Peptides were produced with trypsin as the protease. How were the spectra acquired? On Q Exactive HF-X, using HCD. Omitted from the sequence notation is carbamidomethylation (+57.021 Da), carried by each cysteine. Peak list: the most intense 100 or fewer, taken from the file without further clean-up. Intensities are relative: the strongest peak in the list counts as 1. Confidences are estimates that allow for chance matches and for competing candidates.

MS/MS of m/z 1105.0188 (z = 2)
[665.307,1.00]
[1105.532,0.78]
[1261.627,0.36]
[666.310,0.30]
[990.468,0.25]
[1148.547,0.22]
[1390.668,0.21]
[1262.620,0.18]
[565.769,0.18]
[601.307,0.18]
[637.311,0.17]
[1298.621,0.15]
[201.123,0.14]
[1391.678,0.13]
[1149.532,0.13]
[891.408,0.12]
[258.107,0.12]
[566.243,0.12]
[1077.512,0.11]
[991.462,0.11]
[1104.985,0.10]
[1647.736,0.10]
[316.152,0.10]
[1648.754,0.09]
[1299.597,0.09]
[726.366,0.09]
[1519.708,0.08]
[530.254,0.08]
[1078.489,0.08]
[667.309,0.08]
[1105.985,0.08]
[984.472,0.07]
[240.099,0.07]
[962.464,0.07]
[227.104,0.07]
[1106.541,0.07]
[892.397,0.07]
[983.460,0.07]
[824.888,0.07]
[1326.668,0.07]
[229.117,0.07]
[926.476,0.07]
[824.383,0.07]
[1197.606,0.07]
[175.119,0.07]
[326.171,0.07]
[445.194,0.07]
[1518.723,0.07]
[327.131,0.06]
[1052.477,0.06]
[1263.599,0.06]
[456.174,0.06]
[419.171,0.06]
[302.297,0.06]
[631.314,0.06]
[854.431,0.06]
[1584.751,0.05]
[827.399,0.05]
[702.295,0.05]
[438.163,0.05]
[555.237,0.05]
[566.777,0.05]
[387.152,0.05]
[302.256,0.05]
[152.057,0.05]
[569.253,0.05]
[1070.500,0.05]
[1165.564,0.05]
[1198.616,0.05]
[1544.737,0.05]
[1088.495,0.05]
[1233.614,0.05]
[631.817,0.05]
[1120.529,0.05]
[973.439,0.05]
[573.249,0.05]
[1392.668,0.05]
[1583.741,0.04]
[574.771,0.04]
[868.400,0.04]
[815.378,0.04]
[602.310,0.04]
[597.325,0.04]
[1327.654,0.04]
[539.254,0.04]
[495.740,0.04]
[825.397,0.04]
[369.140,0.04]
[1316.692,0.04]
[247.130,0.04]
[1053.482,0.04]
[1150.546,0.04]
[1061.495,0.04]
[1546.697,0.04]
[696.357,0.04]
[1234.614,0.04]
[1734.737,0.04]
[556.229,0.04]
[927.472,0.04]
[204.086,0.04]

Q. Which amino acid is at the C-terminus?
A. Aspartate, symbol D.

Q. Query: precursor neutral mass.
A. Neutral mass: 2208.023 Da; formula: (m/z − 1.00728) × 2.

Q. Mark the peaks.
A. 665.307 b5, 1261.627 b11, 666.310 b5 iso1, 990.468 b8, 1148.547 b10, 1390.668 b12, 1262.620 b11 iso1, 565.769 b10-18^2, 601.307 b5-64, 637.311 a5, 201.123 SI internal, 1391.678 b12 iso1, 891.408 b7, 258.107 EQ internal, 566.243 b4, 1077.512 b9, 1647.736 b14, 316.152 EVS internal, 1648.754 b14 iso1, 530.254 b9-18^2, 667.309 b5 iso2, 240.099 EQ-18 internal, 227.104 PE internal, 824.888 b14^2 iso1, 1326.668 b12-64, 229.117 y2-18, 926.476 b8-64, 824.383 b14^2, 326.171 VPE internal, 445.194 ESID internal, 1518.723 b13, 419.171 b3, 631.314 b11^2, 827.399 b7-64, 387.152 EQE internal, 1544.737 y14, 631.817 b11^2 iso1, 973.439 b8-17, 574.771 b10^2, 815.378 b14-18^2, 602.310 b5-64 iso1, 597.325 PEVSAI internal, 539.254 b9^2, 825.397 b14^2 iso2, 369.140 EQE-18 internal, 247.130 y2, 1061.495 y9, 927.472 b8-64 iso1

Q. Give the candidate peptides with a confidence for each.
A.
1) RM(+15.99)DFVPEVSAIEQESIDID: confident, 99%

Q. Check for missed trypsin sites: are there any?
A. The chain stayed uncut after R1, which makes 1.

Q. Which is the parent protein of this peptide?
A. 40S ribosomal protein S17 (Esi_0035_0049, D7FYT5), residues 80 to 98.